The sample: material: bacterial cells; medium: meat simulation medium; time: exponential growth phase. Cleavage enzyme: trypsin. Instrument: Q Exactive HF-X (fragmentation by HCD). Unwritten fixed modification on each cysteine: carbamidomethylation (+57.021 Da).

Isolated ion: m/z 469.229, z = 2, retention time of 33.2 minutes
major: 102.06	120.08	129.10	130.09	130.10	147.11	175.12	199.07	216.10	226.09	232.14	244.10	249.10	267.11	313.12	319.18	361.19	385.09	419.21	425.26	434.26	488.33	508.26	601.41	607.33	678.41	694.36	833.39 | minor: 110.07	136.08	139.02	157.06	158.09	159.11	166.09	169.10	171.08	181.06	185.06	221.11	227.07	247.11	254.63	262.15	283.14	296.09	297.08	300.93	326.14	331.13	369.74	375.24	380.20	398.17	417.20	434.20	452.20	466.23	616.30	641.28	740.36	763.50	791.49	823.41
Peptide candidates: {"NESVFEGR": "very strong"}
Modifications: none
Calculated mass: 936.4301 Da
Matched intensity: 45%
Source protein: Ornithine carbamoyltransferase (argF, A0AAW9K323)
Protein positions: 2-9
Taxon: Carnobacterium maltaromaticum
Neutral mass: 936.443 Da
Peak assignments:
ion	m/z
E immonium	102.06
F immonium	120.08
y1-NH3	158.09
y1	175.12
a2	216.10
b2-H2O	226.09
b2-NH3	227.07
y2	232.14
b2	244.10
y4²⁺	254.63
b3-H2O	313.12
b3	331.13
y3	361.19
y4	508.26
y5	607.33
y6	694.36
y7	823.41